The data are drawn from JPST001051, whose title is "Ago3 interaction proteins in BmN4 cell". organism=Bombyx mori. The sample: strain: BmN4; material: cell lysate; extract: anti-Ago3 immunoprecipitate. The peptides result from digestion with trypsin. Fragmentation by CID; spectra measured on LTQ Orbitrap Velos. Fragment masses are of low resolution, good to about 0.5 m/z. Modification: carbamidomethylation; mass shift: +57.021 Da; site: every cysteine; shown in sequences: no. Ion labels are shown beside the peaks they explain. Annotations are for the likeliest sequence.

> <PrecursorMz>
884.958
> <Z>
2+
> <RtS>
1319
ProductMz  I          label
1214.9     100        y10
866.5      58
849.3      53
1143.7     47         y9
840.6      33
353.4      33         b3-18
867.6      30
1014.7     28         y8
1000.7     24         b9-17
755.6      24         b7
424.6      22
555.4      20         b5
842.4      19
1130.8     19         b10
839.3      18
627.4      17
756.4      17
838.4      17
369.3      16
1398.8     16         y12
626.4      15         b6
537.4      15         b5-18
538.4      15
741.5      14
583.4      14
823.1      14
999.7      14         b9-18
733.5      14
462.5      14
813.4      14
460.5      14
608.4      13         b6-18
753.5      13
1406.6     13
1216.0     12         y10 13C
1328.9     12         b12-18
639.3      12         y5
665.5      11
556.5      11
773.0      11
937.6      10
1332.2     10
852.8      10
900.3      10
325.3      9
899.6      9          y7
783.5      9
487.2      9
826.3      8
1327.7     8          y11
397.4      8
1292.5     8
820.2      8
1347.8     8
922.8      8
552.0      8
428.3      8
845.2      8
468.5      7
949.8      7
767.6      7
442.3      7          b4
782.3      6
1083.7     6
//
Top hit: EIQALAEDFLTDYIK (99%)
Modified residues: none | Elemental formula: C81H125N17O27 | Calculated mass: 1767.8931 Da | Share of listed intensity explained: 40% | Cleavages seen: 7 of 14 | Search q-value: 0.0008 | Neutral mass: 1767.901 Da